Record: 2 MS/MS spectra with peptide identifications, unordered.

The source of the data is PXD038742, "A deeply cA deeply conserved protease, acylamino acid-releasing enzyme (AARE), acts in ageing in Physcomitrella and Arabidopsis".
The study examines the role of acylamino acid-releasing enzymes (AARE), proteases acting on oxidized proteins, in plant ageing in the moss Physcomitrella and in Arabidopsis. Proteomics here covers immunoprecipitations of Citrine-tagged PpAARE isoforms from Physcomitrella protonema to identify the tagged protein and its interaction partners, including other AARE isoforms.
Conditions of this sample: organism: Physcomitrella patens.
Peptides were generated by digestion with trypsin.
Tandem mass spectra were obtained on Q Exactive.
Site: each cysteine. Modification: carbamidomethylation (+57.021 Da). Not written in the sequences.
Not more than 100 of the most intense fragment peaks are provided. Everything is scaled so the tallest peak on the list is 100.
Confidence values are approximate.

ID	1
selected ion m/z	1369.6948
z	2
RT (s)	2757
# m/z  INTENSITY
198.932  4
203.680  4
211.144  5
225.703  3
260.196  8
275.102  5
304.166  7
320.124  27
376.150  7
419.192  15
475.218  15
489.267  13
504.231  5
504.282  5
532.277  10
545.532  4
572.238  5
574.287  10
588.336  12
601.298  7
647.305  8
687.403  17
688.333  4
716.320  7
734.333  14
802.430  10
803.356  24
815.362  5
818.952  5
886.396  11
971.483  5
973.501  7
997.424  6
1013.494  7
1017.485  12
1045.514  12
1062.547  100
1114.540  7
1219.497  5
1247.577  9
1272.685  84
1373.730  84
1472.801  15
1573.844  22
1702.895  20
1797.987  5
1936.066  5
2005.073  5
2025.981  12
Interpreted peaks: 211.144 is internal PI, 260.196 is y2, 304.166 is internal GFV, 320.124 is b3, 376.150 is internal PYD, 419.192 is b4, 475.218 is internal PYDV, 489.267 is y4, 504.282 is a5, 532.277 is b5, 574.287 is internal PYDVV, 588.336 is y5, 647.305 is b6, 687.403 is y6, 688.333 is internal PYDVVN, 716.320 is b7-H2O, 734.333 is b7, 802.430 is y7, 803.356 is b8-H2O, 1017.485 is b10-H2O, 1045.514 is y9-NH3, 1062.547 is y9, 1247.577 is b12-H2O, 1272.685 is y11, 1373.730 is y12, 1472.801 is y13, 1573.844 is y14, 1702.895 is y15
Matches:
1. DGFVLDSSTLETVTPIPYDVVNDLK at M+1 [very strong]
Elemental formula: C123H193N27O43 | Intensity explained: 83% | Order taken from the database: D1-F3, S8-L10, P15-I16, P17-Y18, N22-D23, L24-K25

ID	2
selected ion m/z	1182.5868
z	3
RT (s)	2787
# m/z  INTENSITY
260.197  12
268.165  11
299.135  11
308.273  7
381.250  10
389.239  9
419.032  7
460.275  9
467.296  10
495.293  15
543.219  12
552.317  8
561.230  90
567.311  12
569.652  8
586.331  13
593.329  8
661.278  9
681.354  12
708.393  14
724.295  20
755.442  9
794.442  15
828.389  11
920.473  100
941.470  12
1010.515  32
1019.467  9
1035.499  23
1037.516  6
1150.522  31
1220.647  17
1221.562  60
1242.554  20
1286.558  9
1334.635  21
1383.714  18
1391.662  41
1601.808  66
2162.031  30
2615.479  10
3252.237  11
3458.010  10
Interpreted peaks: 260.197 is y2, 268.165 is internal GPL, 299.135 is internal PGGS, 381.250 is internal PLGL, 389.239 is y3, 460.275 is y4, 467.296 is a6, 495.293 is b6, 552.317 is b7, 561.230 is internal PGGSFD, 567.311 is internal PLGLAD, 661.278 is internal PDTFAE, 681.354 is b8, 708.393 is y6, 794.442 is b9, 920.473 is y8, 1010.515 is b11, 1035.499 is y9, 1150.522 is y10, 1220.647 is b13, 1221.562 is y11, 1334.635 is y12, 1383.714 is b14, 1391.662 is y13, 1601.808 is y15, 2162.031 is y21
Matches:
1. VAGGPLGEITDPIYPGGSFDPLGLADDPDTFAELK at M+1 [very strong]
Elemental formula: C161H242N36O54 | Intensity explained: 79% | Order taken from the database: V1-L6, T10-D11, P12-I13, P15-D20, P21-L22, P28-D29, T30-F31, L34-K35